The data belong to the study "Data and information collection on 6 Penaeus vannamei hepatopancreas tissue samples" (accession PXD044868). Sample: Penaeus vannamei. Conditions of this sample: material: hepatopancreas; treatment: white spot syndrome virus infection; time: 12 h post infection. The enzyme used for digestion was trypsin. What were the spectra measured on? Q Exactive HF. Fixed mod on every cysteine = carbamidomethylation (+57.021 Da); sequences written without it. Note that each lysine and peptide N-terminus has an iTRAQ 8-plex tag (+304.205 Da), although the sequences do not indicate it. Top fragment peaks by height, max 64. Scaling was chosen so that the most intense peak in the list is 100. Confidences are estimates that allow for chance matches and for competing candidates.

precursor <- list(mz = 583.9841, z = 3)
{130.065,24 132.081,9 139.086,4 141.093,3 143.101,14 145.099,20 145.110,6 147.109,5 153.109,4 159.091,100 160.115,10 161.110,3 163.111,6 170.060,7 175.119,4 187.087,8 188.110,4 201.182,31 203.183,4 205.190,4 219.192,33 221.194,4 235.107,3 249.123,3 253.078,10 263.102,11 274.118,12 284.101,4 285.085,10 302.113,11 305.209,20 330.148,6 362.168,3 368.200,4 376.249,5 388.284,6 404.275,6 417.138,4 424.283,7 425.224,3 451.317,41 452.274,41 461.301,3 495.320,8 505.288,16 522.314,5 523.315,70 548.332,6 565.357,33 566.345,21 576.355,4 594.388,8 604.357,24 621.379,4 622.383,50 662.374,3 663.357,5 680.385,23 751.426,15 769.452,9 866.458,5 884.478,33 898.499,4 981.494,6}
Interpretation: FAVFDWDNK
Match probability: 0.99
Modifications: only the fixed ones; Calculated mass: 1748.9347 Da; Intensity explained: 59%; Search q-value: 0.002; From protein: Copine-3 (C7M84_000855, A0A423TVC8); Species: Penaeus vannamei; Measured neutral mass: 1748.930 Da; Residues the ladder does not order: none
Matched peaks:
  451.317 y1
  565.357 y2
  680.385 y3
  866.458 y4
  981.494 y5
  452.274 b1
  523.315 b2
  622.383 b3
  769.452 b4
  884.478 b5
  548.332 y2-17
  662.374 y3-18
  663.357 y3-17
  425.224 y4-17(2+)
  424.283 a1
  495.320 a2
  594.388 a3
  235.107 internal FD-28
  263.102 internal FD
  274.118 internal DW-28
  302.113 internal DW
  362.168 internal VFD
  417.138 internal DWD
  159.091 immonium W
  305.209 tag ion